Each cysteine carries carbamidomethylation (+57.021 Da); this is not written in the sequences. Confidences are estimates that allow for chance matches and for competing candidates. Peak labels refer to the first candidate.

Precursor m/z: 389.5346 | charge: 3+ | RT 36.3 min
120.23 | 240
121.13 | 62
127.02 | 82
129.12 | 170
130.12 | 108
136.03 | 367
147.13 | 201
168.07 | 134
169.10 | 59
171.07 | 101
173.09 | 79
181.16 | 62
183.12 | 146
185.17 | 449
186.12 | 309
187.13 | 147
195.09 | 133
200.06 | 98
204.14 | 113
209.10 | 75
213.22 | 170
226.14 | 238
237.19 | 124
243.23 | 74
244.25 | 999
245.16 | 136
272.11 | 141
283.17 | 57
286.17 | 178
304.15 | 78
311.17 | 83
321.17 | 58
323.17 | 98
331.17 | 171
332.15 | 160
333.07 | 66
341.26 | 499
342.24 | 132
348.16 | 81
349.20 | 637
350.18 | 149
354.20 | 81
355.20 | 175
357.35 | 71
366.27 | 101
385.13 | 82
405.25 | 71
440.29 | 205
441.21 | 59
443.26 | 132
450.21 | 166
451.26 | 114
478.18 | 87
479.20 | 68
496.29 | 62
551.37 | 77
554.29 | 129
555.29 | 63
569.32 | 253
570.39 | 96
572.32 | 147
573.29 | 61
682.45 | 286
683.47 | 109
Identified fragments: y1 (147.13), y2 (244.25), y4 (443.26), y5 (572.32), b3 (349.20), b4 (496.29), y1-H2O (129.12), y2-H2O (226.14), y3-NH3 (355.20), b2-H2O (168.07), b3-H2O (331.17), b4-H2O (478.18), a3 (321.17), F immonium (120.23), Y immonium (136.03), b3+i (350.18), y5+i (573.29)
Suggested sequence: QGYFVEAQPK (prob. 99%)
Modified residues: none
Molecular formula: C54H79N13O16
Intensity explained: 40%
Bonds covered: 6 of 9
From protein: Serum amyloid P-component (APCS, P02743)
Location: 140-149
Residues whose order the peaks leave open: Q1-Y3, A7-Q8

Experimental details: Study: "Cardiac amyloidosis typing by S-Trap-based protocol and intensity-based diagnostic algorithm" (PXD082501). The sample was sourced from Homo sapiens. Sample details: material: endomyocardial biopsy, amyloid-rich microdissected area; clinical group: cardiac amyloidosis; extract: S-Trap tryptic digest. Protease used: trypsin. How were the spectra acquired? On Orbitrap Fusion, using HCD. Fragments were measured at unit resolution, so match them within 0.5 m/z.